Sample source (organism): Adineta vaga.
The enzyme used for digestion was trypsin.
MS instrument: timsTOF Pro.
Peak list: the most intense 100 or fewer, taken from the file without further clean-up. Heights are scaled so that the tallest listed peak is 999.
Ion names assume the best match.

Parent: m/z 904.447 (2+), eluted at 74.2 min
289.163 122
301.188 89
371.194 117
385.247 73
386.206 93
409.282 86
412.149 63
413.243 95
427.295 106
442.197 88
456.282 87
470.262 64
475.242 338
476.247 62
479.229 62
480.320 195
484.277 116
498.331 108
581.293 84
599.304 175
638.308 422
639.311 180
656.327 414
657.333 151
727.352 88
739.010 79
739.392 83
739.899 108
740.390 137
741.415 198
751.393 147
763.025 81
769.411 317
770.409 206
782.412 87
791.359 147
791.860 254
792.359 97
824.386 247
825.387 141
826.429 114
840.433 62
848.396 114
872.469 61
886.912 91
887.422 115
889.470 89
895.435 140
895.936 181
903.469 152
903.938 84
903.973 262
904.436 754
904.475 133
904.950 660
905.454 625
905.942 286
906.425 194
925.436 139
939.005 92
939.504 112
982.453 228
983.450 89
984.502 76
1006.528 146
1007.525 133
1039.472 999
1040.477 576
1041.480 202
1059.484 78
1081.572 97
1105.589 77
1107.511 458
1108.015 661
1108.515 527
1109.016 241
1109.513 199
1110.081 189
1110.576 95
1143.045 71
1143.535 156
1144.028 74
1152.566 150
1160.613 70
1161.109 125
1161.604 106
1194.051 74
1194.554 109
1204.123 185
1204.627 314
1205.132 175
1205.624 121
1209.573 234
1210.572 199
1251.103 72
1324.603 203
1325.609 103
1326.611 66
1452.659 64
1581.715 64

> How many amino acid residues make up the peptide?
Peptide length = 16 residues.

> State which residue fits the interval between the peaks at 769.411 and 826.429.
The gap equals 57.018 and corresponds to glycine (G), which has a residue mass of 57.021.

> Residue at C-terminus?
R = arginine.

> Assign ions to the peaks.
mz,ion
289.163,y2 +NR
475.242,y3 +W
638.308,y4 +Y
824.386,y5 +W
925.436,y6 +T
982.453,y7 +G
1039.472,y8 +G
1452.659,y13
1581.715,y14 +E
791.359,y14++
769.411,b8
826.429,b9 +G
984.502,b11 +GT
751.393,b8-H2O
1152.566,b12-H2O
741.415,a8
895.435,prec-H2O++
895.936,prec-NH3++
476.247,y3 M+1
639.311,y4 M+1
770.409,b8 M+1
791.860,y14++ M+1
792.359,y14++ M+2
825.387,y5 M+1
983.450,y7 M+1
1040.477,y8 M+1
1041.480,y8 M+2

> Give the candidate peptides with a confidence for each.
1. IIEAADGVGGTWYWNR (prob. 99%)